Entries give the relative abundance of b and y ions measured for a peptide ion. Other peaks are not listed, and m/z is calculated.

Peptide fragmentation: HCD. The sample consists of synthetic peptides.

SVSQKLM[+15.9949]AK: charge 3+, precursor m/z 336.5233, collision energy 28
147.1128 <29%> "y1"
187.1077 <43%> "b2"
218.1499 <23%> "y2"
303.6858 <8%> "y5 2+"
365.1853 <32%> "y3"
367.7151 <6%> "y6 2+"
411.2311 <98%> "y7 2+"
460.7653 <6%> "y8 2+"
478.2694 <71%> "y4"
606.3643 <100%> "y5"
734.4229 <5%> "y6"
821.4550 <4%> "y7"

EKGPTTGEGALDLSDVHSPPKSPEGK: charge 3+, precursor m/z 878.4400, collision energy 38
147.1128 <7%> "y1"
204.1343 <39%> "y2"
258.1448 <9%> "b2"
315.1663 <19%> "b3"
333.1768 <7%> "y3"
412.2191 <10%> "b4"
420.2347 <4%> "y8 2+"
429.2036 <3%> "b9 2+"
430.2296 <56%> "y4"
513.2667 <2%> "b5"
517.2617 <37%> "y5"
532.2802 <5%> "y10 2+"
578.7776 <3%> "b12 2+"
614.3144 <5%> "b6"
645.3566 <3%> "y6"
742.4094 <23%> "y7"
800.3785 <4%> "b8"
839.4622 <100%> "y8"
853.4414 <3%> "y16 2+"
926.4942 <28%> "y9"
1010.5027 <3%> "y20 2+"
1041.5211 <3%> "b11"
1063.5531 <11%> "y10"
1156.5481 <4%> "b12"
1162.6215 <4%> "y11"
1364.6804 <4%> "y13"
1471.6910 <3%> "b15"
1570.7595 <3%> "b16"

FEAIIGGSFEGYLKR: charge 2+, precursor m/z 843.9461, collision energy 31
175.1190 <9%> "y1"
277.1183 <39%> "b2"
303.2139 <3%> "y2"
348.1554 <87%> "b3"
416.2980 <3%> "y3"
461.2395 <30%> "b4"
500.2665 <1%> "y8 2+"
528.7773 <1%> "y9 2+"
557.2880 <8%> "y10 2+"
574.3235 <3%> "b5"
579.3613 <1%> "y4"
613.8300 <15%> "y11 2+"
631.3450 <1%> "b6"
636.3828 <10%> "y5"
670.3721 <8%> "y12 2+"
705.8906 <11%> "y13 2+"
765.4254 <4%> "y6"
770.4119 <2%> "y14 2+"
775.3985 <1%> "b8"
912.4938 <8%> "y7"
999.5258 <7%> "y8"
1056.5472 <20%> "y9"
1113.5687 <100%> "y10"
1226.6528 <64%> "y11"
1339.7368 <7%> "y12"
1410.7739 <7%> "y13"

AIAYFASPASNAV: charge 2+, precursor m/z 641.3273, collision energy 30
118.0863 <27%> "y1"
185.1284 <82%> "b2"
189.1234 <34%> "y2"
256.1656 <100%> "b3"
303.1663 <13%> "y3"
419.2289 <20%> "b4"
558.2882 <89%> "y6"
566.2973 <9%> "b5"
637.3344 <19%> "b6"
645.3203 <28%> "y7"
724.3665 <29%> "b7"
892.4564 <12%> "b9"

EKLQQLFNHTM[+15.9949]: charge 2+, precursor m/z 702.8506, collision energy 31
166.0532 <27%> "y1"
258.1448 <42%> "b2"
267.1009 <76%> "y2"
371.2289 <100%> "b3"
404.1598 <50%> "y3"
453.7105 <1%> "y7 2+"
499.2875 <19%> "b4"
517.7398 <4%> "y8 2+"
518.2028 <50%> "y4"
569.8038 <22%> "b9 2+"
574.2819 <7%> "y9 2+"
620.3276 <32%> "b10 2+"
627.3461 <10%> "b5"
638.3293 <29%> "y10 2+"
665.2712 <70%> "y5"
740.4301 <11%> "b6"
778.3552 <54%> "y6"
887.4985 <7%> "b7"
906.4138 <39%> "y7"
1001.5414 <10%> "b8"
1034.4724 <33%> "y8"
1138.6003 <13%> "b9"
1147.5564 <42%> "y9"
1239.6481 <2%> "b10"

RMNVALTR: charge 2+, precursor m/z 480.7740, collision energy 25
175.1190 <100%> "y1"
276.1666 <4%> "y2"
288.1489 <5%> "b2"
393.7182 <5%> "b7 2+"
460.2878 <6%> "y4"
501.2602 <4%> "b4"
559.3562 <5%> "y5"
572.2973 <36%> "b5"
673.3992 <24%> "y6"
685.3814 <65%> "b6"
786.4291 <83%> "b7"
804.4396 <74%> "y7"

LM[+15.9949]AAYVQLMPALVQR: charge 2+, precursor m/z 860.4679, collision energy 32
175.1190 <11%> "y1"
261.1267 <37%> "b2"
303.1775 <10%> "y2"
332.1638 <55%> "b3"
402.2459 <8%> "y3"
403.2010 <28%> "b4"
515.3300 <5%> "y4"
566.2643 <12%> "b5"
586.3671 <3%> "y5"
665.3327 <7%> "b6"
683.4199 <100%> "y6"
793.3913 <5%> "b7"
814.4604 <57%> "y7"
906.4753 <4%> "b8"
927.5444 <47%> "y8"
1055.6030 <96%> "y9"
1154.6714 <69%> "y10"
1317.7347 <51%> "y11"
1388.7719 <18%> "y12"
1459.8090 <32%> "y13"

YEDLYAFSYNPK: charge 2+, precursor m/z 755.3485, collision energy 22
147.1128 <1%> "y1"
244.1656 <21%> "y2"
293.1132 <50%> "b2"
358.2085 <14%> "y3"
408.1401 <69%> "b3"
495.2400 <2%> "y8 2+"
521.2242 <33%> "b4"
551.7820 <1%> "y9 2+"
608.3038 <37%> "y5"
609.2955 <9%> "y10 2+"
673.8168 <2%> "y11 2+"
684.2875 <24%> "b5"
826.4094 <100%> "y7"
902.3931 <8%> "b7"
989.4727 <90%> "y8"
1102.5568 <16%> "y9"
1152.4884 <2%> "b9"
1217.5837 <53%> "y10"
1266.5314 <5%> "b10"
1346.6263 <4%> "y11"

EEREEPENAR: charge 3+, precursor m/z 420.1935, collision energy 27
175.1190 <34%> "y1"
246.1561 <14%> "y2"
293.6508 <100%> "y5 2+"
360.1990 <60%> "y3"
489.2416 <42%> "y4"
586.2944 <43%> "y5"
673.2787 <21%> "b5"

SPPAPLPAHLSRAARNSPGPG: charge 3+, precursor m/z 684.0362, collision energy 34
173.0921 <3%> "y2"
185.0921 <20%> "b2"
230.1135 <1%> "y3"
282.1448 <10%> "b3"
327.1663 <3%> "y4"
353.1819 <7%> "b4"
414.1983 <1%> "y5"
535.2785 <1%> "y11 2+"
563.3188 <1%> "b6"
591.8206 <1%> "y12 2+"
660.3500 <2%> "y13 2+"
695.8685 <1%> "y14 2+"
744.3950 <22%> "y15 2+"
755.3795 <1%> "y8"
800.9370 <3%> "y16 2+"
826.4166 <1%> "y9"
849.4633 <59%> "y17 2+"
884.9819 <17%> "y18 2+"
933.5083 <100%> "y19 2+"
982.0347 <1%> "y20 2+"
982.5177 <1%> "y10"
1069.5497 <1%> "y11"
1487.7826 <1%> "y15"

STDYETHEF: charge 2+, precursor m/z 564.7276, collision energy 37
166.0863 <11%> "y1"
189.0870 <71%> "b2"
295.1288 <4%> "y2"
304.1139 <25%> "b3"
413.1743 <2%> "y6 2+"
432.1878 <100%> "y3"
533.2354 <56%> "y4"
662.2780 <35%> "y5"
825.3414 <35%> "y6"
940.3683 <40%> "y7"
1041.4160 <3%> "y8"

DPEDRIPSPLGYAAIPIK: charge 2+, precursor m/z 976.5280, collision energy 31
147.1128 <22%> "y1"
260.1969 <8%> "y2"
342.1296 <2%> "b3"
357.2496 <100%> "y3"
470.3337 <7%> "y4"
541.3708 <4%> "y5"
560.7853 <2%> "b10 2+"
589.2960 <7%> "b11 2+"
612.4079 <2%> "y6"
670.8277 <15%> "b12 2+"
706.3463 <22%> "b13 2+"
726.3417 <5%> "b6"
741.8648 <14%> "b14 2+"
748.4534 <5%> "y14 2+"
798.4069 <4%> "b15 2+"
805.9669 <4%> "y15 2+"
846.9332 <1%> "b16 2+"
870.4882 <4%> "y16 2+"
910.4265 <4%> "b8"
919.0145 <57%> "y17 2+"
1120.5634 <4%> "b10"
1177.5848 <5%> "b11"
1226.7144 <5%> "y12"
1411.6852 <2%> "b13"
1482.7223 <16%> "b14"
1595.8064 <24%> "b15"
1805.9432 <1%> "b17"

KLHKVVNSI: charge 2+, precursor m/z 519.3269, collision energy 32
110.0706 <18%> "imm H"
132.1019 <29%> "y1"
219.1339 <81%> "y2"
242.1863 <31%> "b2"
254.1737 <1%> "b4 2+"
303.7079 <2%> "b5 2+"
333.1768 <21%> "y3"
353.2421 <11%> "b6 2+"
379.2452 <66%> "b3"
398.7374 <50%> "y7 2+"
410.2636 <41%> "b7 2+"
432.2453 <7%> "y4"
453.7796 <88%> "b8 2+"
455.2794 <21%> "y8 2+"
507.3402 <29%> "b4"
531.3137 <7%> "y5"
606.4086 <41%> "b5"
659.4086 <47%> "y6"
705.4770 <53%> "b6"
796.4676 <100%> "y7"
819.5200 <37%> "b7"
906.5519 <19%> "b8"
909.5516 <33%> "y8"